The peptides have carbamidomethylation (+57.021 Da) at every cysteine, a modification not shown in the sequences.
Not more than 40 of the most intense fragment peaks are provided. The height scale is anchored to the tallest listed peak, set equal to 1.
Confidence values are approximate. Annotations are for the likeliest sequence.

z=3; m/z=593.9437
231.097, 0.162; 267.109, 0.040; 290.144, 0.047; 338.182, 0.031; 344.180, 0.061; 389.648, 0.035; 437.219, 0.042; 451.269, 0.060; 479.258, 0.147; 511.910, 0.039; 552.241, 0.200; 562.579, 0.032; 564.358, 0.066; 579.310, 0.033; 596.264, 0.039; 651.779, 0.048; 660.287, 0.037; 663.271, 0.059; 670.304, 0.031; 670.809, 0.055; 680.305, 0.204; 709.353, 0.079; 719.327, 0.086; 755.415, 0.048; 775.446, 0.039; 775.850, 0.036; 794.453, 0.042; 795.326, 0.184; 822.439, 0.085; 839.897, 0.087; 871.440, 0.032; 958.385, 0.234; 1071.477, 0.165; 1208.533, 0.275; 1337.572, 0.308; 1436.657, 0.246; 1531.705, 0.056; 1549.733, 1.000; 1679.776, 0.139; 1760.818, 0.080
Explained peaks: y_2 (290.144), y_3 (437.219), y_4 (552.241), y_5 (680.305), y_6 (795.326), y_7 (958.385), y_8 (1071.477), y_9 (1208.533), y_10 (1337.572), y_11 (1436.657), y_12 (1549.733), y_13++ (839.897), b_2 (231.097), b_3 (344.180), b_6 (709.353), b_7 (822.439), y_5-NH3 (663.271), y_6-NH3++ (389.648), y_9-NH3++ (596.264), y_10-H2O++ (660.287), y_12-H2O (1531.705), internal EH (267.109), internal LVEH (479.258)
Leading candidate: TELVEHLYDQDFDR
Certainty: 99%
Formula: C78H114N20O28
Monoisotopic mass: 1778.8111 Da
Precursor error: -1.1 ppm
Explained intensity: 81%
Bond coverage: 12 of 13
Source protein: Two-component response regulator (CCNA_02854, A0A0H3CBM5)
Residues: 172-185
Species: Caulobacter vibrioides
Precursor neutral mass: 1778.809 Da

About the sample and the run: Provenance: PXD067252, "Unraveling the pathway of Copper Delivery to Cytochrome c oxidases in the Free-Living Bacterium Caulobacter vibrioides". Species of origin: Caulobacter vibrioides NA1000. Sample conditions: strain: NA1000; material: whole cells. Digestion was done with trypsin. Spectrometer: timsTOF Pro.